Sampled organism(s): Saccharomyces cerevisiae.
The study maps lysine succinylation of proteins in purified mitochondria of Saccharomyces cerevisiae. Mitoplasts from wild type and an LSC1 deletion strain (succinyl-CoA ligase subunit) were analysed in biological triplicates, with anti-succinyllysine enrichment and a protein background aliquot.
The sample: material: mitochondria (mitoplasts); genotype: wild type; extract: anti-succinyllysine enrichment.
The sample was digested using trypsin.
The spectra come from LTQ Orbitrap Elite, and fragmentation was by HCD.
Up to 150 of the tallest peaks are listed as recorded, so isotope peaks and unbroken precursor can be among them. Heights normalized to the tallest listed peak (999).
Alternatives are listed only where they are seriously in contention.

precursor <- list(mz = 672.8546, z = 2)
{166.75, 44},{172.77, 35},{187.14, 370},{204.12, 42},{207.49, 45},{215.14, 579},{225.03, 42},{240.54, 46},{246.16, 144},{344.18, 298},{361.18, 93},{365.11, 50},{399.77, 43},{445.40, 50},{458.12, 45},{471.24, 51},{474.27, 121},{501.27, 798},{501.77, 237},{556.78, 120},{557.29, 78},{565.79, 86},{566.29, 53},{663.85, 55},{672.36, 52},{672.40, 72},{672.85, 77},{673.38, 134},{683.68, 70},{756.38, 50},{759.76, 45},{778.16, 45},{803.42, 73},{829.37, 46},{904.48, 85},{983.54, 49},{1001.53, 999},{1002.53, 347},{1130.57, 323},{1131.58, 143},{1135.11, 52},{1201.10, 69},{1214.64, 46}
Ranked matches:
1. TLEPTTK[Succinyl]LDAR, 99%
Modified residues: succinylation on K7
Bond coverage: 7 of 10
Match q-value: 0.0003
Residues the ladder does not order: T1-L2, T6-K7, A10-R11
Fragment annotation:
y8+ 1001.53
y8++ 501.27
b2+ 215.14
a2+ 187.14
y8+ isotope 1002.53
y9+ 1130.57
b3+ 344.18
y8++ isotope 501.77
y2+ 246.16
y4+ 474.27
y9-H2O++ 556.78
y3+ 361.18
y9++ 565.79
y7+ 904.48
y6+ 803.42
prec-H2O++ 663.85
y9++ isotope 566.29
internal PTTK[Succinyl]LD 756.38